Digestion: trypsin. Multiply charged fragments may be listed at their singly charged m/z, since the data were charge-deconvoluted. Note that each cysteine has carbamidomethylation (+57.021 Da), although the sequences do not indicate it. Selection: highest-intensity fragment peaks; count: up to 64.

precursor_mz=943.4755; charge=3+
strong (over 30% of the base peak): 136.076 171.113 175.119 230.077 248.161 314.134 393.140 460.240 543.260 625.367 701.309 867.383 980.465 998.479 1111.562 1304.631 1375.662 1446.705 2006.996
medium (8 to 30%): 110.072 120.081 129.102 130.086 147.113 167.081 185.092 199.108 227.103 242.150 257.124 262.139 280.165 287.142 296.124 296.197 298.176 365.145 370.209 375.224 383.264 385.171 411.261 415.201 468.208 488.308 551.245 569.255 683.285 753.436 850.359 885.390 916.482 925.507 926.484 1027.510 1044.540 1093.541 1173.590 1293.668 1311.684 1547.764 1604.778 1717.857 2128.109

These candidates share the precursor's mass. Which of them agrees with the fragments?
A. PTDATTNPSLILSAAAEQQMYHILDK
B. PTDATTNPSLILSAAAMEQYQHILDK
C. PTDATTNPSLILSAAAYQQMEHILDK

Candidate B: PTDATTNPSLILSAAAMEQYQHILDK. Tally of matched b and y ions: 20 for A, 22 for B and 19 for C.

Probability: 0.99
Ions assigned:
- b9-H2O, 867.38
- b10-H2O, 980.47
- b3, 314.13
- b10, 998.48
- b11, 1111.56
- y11, 1375.66
- y5, 625.37
- y10, 1304.63
- a2, 171.11
- b7, 701.31
- y12, 1446.71
- imm Y, 136.08
- y7, 916.48
- b4, 385.17
- y3, 375.22
- y15, 1717.86
- y9, 1173.59
- b2, 199.11
- b13, 1311.68
- y1, 147.11
- y2, 262.14
- int(PSLI), 411.26
- int(PSL), 298.18
- y1-H2O, 129.10
- y14, 1604.78
- b5-H2O, 468.21
- b3-H2O, 296.12
- y19, 2128.11
- int(PS-H2O), 167.08
- int(PSL-H2O), 280.17
- y8, 1044.54
- b9, 885.39
- y4, 488.31
- imm H, 110.07
- b13-H2O, 1293.67
- y1-NH3, 130.09
- int(PS), 185.09
- b6-H2O, 569.26